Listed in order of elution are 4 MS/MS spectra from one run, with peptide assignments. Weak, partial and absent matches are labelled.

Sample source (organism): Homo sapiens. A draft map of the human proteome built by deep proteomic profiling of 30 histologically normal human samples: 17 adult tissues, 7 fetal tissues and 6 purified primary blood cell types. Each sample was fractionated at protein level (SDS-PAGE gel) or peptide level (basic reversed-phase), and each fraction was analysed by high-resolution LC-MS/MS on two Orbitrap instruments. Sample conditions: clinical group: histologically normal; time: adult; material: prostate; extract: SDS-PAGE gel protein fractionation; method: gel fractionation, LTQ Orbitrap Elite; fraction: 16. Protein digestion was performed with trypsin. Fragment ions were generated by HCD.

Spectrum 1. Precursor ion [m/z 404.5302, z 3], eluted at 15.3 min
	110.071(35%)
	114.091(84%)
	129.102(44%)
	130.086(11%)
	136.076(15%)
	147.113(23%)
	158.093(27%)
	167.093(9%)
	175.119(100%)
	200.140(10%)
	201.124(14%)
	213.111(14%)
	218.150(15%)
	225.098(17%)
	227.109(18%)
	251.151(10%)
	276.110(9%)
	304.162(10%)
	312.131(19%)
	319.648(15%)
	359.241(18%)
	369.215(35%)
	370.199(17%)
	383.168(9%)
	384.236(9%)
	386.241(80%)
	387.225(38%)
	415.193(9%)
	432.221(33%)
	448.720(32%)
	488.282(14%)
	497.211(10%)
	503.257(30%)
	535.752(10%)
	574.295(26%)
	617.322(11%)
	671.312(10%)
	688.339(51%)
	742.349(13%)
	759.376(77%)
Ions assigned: 175.12 (y1 +R); 304.16 (y2 +E); 432.22 (y3 +Q); 503.26 (y4 +A); 574.30 (y5 +A); 688.34 (y6 +N); 759.38 (y7 +A); 448.72 (y8^2 +H); 535.75 (y10^2 +SS); 227.11 (b4^2); 319.65 (b6^2 +AN); 158.09 (y1-NH3); 415.19 (y3-NH3); 671.31 (y6-NH3); 742.35 (y7-NH3); 114.09 (a1); 201.12 (a2); 225.10 (internal SH); 312.13 (internal SSH); 383.17 (internal SSHA); 110.07 (H immonium)
Proposed peptide: [Acetyl]-VSSHANAAQER
Confidence in the match: 99%
Formula: C48H78N18O19 | Calculated monoisotopic mass: 1210.5691 Da | Share of listed intensity explained: 62% | Order taken from the database: none

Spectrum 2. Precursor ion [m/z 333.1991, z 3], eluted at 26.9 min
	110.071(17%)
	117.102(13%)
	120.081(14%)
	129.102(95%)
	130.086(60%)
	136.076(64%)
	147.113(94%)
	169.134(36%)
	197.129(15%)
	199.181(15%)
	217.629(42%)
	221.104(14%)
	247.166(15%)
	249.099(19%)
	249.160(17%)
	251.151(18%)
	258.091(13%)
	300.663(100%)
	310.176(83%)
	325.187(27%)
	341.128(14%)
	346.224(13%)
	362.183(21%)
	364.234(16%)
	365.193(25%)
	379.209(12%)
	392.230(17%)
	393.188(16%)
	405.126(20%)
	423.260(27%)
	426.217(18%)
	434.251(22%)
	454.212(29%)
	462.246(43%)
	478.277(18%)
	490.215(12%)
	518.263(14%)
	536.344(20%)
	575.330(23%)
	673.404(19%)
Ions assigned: 147.11 (y1 +K); 310.18 (y2 +Y); 423.26 (y3 +I); 536.34 (y4 +L); 673.40 (y5 +H); 197.13 (b2 +PV); 325.19 (b3 +Q); 462.25 (b4 +H); 575.33 (b5 +L); 129.10 (y1-H2O); 130.09 (y1-NH3); 169.13 (a2); 434.25 (a4); 251.15 (internal HL); 364.23 (internal HLI); 365.19 (internal VQH); 379.21 (internal QHL); 478.28 (internal VQHL); 110.07 (H immonium); 136.08 (Y immonium)
Proposed peptide: PVQHLIYK
Confidence in the match: 99%
Formula: C48H76N12O11 | Calculated monoisotopic mass: 996.5757 Da | Share of listed intensity explained: 63% | Order taken from the database: P1-V2

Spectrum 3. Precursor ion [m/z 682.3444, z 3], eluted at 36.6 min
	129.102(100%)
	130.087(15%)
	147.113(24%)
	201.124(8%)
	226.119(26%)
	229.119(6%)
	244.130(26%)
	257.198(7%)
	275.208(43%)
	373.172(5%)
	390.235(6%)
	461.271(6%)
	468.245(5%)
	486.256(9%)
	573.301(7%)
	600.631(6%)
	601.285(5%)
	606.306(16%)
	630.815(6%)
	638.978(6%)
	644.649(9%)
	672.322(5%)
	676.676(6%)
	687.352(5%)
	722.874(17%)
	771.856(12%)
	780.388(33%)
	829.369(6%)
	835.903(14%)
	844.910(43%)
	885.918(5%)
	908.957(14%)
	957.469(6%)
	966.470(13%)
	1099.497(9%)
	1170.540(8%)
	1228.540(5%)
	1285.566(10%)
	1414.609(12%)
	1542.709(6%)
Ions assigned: 147.11 (y1 +K); 275.21 (y2 +K); 390.24 (y3 +D); 461.27 (y4 +A); 573.30 (y10^2); 630.82 (y11^2 +D); 687.35 (y12^2 +I); 722.87 (y13^2 +A); 780.39 (y14^2 +N[Deamidated]); 844.91 (y15^2 +E); 908.96 (y16^2 +K); 606.31 (y16^3); 966.47 (y17^2 +D); 644.65 (y17^3); 229.12 (b2 +LD); 486.26 (b4 +KE); 601.29 (b5 +N[Deamidated]); 672.32 (b6 +A); 885.92 (b16^2); 129.10 (y1-H2O); 130.09 (y1-NH3); 257.20 (y2-H2O); 835.90 (y15-H2O^2); 957.47 (y17-H2O^2); 468.25 (b4-H2O); 201.12 (a2); 244.13 (internal DK); 373.17 (internal DKE)
Proposed peptide: LDKEN[Deamidated]AIDRAEQAEADKK
Confidence in the match: 50%
Lower-ranked matches: LDKEN[Deamidated]ALDRAEQAEADKK, probability 50%
The sequence fits with Ile and with Leu.

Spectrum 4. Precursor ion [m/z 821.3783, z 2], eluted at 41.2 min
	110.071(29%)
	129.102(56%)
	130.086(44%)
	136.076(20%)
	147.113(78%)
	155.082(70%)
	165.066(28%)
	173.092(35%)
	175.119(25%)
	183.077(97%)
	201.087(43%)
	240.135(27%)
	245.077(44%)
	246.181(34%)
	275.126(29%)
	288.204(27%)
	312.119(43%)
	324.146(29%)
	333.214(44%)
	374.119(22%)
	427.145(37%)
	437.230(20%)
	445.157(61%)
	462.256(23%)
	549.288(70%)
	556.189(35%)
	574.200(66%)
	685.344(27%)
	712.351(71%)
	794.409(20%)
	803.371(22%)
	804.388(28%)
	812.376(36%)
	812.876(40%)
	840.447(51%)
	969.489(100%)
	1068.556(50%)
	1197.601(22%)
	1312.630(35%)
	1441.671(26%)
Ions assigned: 147.11 (y1 +K); 246.18 (y2 +V); 333.21 (y3 +S); 462.26 (y4 +E); 549.29 (y5 +S); 712.35 (y6 +Y); 840.45 (y7 +K); 969.49 (y8 +E); 1068.56 (y9 +V); 1197.60 (y10 +E); 1312.63 (y11 +D); 1441.67 (y12 +E); 201.09 (b2 +[Acetyl]-GT); 445.16 (b4 +ED); 574.20 (b5 +E); 129.10 (y1-H2O); 130.09 (y1-NH3); 183.08 (b2-H2O); 312.12 (b3-H2O); 427.15 (b4-H2O); 556.19 (b5-H2O); 173.09 (a2); 812.38 (precursor-H2O^2); 245.08 (internal ED); 374.12 (internal EDE); 136.08 (Y immonium); 812.88 (precursor-H2O^2+i)
Proposed peptide: [Acetyl]-GTEDEVEKYSESVK
Confidence in the match: 99%
Formula: C69H108N16O30 | Calculated monoisotopic mass: 1640.7417 Da | Share of listed intensity explained: 77% | Order taken from the database: G1-T2